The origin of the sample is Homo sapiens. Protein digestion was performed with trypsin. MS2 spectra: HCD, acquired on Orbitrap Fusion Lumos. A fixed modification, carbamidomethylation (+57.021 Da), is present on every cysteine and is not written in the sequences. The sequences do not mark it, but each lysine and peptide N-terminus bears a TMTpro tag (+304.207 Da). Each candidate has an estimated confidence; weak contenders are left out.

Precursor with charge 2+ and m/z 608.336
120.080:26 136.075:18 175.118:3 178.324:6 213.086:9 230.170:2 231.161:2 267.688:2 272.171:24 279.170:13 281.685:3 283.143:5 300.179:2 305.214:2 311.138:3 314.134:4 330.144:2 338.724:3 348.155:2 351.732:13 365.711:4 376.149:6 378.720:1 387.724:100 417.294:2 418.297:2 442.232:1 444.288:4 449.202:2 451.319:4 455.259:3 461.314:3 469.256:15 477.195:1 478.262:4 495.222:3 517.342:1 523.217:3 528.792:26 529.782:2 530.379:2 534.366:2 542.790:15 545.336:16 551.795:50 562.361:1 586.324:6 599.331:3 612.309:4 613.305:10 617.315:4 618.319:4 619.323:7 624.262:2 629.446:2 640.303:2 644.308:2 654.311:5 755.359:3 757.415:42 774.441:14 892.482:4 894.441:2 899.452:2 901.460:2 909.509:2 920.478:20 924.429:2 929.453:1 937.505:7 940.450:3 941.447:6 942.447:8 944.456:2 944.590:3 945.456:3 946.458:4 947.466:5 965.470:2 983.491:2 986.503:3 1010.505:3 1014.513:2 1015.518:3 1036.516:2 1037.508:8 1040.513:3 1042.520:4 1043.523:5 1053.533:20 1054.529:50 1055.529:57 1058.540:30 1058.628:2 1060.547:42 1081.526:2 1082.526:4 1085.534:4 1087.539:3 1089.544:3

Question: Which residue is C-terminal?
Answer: Leucine or isoleucine, written L/I.

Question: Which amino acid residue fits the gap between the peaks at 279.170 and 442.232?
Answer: Difference 163.062, in line with tyrosine (Y) (residue mass 163.063).

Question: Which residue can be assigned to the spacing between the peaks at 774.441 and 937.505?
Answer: Taking the difference yields 163.064, in agreement with tyrosine (Y), residue mass 163.063.

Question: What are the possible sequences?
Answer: RTPDYFL
Reliability: highly likely
Next best: -

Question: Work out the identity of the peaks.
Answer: 279.17 y(2) | 442.23 y(3) | 654.31 y(5) | 755.36 y(6) | 461.31 b(1) | 562.36 b(2) | 774.44 b(4) | 387.72 b(4)^2 | 937.51 b(5) | 469.26 b(5)^2 | 542.79 b(6)^2 | 545.34 b(2)-17 | 757.42 b(4)-17 | 378.72 b(4)-18^2 | 920.48 b(5)-17 | 534.37 a(2) | 909.51 a(5) | 599.33 precursor-18^2 | 314.13 int TPD | 376.15 int PDY | 477.20 int TPDY | 523.22 int PDYF | 120.08 Imm-F | 136.08 Imm-Y | 305.21 tag ion

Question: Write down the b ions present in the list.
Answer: b1, b2, b4, b5 and b6.

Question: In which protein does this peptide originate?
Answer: Serine/threonine-protein phosphatase 2A catalytic subunit alpha isoform (PPP2CA, P67775), residues 303 to 309; the same sequence is also encoded elsewhere (other genes: 1).